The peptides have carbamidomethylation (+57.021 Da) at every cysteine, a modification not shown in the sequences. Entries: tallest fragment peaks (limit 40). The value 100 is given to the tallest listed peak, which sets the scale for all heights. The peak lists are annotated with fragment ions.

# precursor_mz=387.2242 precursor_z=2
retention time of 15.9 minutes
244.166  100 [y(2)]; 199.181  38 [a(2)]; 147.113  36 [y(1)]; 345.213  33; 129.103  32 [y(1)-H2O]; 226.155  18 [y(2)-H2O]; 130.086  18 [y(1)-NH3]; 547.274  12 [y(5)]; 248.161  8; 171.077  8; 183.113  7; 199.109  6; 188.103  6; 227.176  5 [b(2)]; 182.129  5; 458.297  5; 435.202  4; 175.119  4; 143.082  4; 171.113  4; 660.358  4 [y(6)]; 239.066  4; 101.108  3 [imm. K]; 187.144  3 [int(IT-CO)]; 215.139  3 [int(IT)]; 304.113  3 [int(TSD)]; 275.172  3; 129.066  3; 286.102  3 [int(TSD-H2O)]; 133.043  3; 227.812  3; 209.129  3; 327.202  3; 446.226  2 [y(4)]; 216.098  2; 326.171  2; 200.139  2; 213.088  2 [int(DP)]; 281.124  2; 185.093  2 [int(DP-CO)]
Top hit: IITSDPK (confidence 99%)
Mods: none
Formula: C34H60N8O12
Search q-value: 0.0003
Species: Drosophila melanogaster
Order not shown by the fragments: S4-D5

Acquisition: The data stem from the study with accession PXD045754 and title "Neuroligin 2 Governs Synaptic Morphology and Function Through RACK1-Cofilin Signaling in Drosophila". Species: Drosophila melanogaster. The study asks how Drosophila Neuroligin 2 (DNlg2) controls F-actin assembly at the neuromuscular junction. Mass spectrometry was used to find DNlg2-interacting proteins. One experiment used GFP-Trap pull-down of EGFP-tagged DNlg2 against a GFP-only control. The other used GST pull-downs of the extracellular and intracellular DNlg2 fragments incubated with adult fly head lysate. The sample: extract: affinity pull-down. The digesting enzyme was trypsin. Acquired on Q Exactive with HCD.